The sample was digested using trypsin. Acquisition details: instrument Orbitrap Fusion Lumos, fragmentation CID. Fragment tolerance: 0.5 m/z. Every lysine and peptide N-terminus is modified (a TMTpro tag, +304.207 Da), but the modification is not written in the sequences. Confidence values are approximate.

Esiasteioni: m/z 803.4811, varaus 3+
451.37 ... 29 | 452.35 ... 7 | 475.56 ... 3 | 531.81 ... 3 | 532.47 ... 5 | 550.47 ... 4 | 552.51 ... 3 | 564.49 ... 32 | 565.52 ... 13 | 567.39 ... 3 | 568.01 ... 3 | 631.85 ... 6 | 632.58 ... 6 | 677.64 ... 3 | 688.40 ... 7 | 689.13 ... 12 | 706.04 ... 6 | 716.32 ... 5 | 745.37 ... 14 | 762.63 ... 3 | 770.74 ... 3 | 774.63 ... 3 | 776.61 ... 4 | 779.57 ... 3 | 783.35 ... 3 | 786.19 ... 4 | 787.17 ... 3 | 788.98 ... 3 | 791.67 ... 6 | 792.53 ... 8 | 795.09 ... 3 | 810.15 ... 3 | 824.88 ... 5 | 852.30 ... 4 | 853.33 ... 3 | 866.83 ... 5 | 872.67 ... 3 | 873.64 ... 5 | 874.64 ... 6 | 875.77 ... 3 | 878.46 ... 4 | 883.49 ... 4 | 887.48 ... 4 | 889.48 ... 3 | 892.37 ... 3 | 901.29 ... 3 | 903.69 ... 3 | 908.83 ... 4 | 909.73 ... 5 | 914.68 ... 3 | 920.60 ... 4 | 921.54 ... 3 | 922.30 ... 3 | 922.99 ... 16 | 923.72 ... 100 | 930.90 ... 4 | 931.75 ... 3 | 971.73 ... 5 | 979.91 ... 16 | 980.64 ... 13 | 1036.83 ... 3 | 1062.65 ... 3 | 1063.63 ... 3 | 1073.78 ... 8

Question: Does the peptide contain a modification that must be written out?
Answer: Negative.

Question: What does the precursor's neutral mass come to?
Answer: Evaluating 3 × (m/z − 1.00728) gives 2407.421 Da.

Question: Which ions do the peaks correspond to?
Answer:
y1 +K: 451.37
y2 +I: 564.49
y3 +I: 677.64
y4 +N: 791.67
y5 +E: 920.60
b6: 878.46
b8 +AI: 1062.65
b12++: 745.37
b15++ +ENI: 922.99
b16++ +I: 979.91
y1 isotope: 452.35
y2 isotope: 565.52

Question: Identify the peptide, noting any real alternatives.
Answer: VSTSQAAIAELLENIIK (99%)